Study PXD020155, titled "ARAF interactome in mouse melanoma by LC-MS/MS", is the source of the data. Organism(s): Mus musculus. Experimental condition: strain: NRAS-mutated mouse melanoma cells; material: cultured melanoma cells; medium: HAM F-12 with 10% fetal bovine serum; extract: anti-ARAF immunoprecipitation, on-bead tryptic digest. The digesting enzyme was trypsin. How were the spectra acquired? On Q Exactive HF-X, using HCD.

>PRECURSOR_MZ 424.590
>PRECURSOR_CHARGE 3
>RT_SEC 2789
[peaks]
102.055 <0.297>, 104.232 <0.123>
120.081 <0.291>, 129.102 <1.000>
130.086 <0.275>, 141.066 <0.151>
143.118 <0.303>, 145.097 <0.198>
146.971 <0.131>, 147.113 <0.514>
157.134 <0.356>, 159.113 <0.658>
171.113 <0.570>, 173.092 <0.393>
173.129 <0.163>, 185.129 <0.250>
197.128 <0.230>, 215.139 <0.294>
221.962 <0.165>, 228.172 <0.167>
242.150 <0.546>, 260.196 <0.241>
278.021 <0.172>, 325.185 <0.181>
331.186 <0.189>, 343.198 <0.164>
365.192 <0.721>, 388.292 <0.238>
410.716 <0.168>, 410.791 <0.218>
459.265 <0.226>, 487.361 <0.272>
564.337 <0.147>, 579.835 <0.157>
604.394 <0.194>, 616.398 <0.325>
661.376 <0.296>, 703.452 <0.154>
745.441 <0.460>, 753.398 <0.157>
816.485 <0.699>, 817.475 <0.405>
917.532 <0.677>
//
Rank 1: LGALTAEEVKLK (firm, 99%)
Modified residues: none
Monoisotopic mass: 1270.7497 Da
Explained intensity: 65%
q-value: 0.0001
Precursor neutral mass: 1270.748 Da
Order not shown by the fragments: none
Labelled peaks: y1 = 147.113, y2 = 260.196, y3 = 388.292, y4 = 487.361, y5 = 616.398, y6 = 745.441, y7 = 816.485, y8 = 917.532, y8++ = 459.265, y11++ = 579.835, b2 = 171.113, b3 = 242.150, y1-H2O = 129.102, y1-NH3 = 130.086, a2 = 143.118, internal TA-CO = 145.097, internal AL-CO = 157.134, internal TA = 173.092, internal AL = 185.129, internal LT-H2O = 197.128, internal LT = 215.139, internal VK = 228.172, internal GALT = 343.198, imm. E = 102.055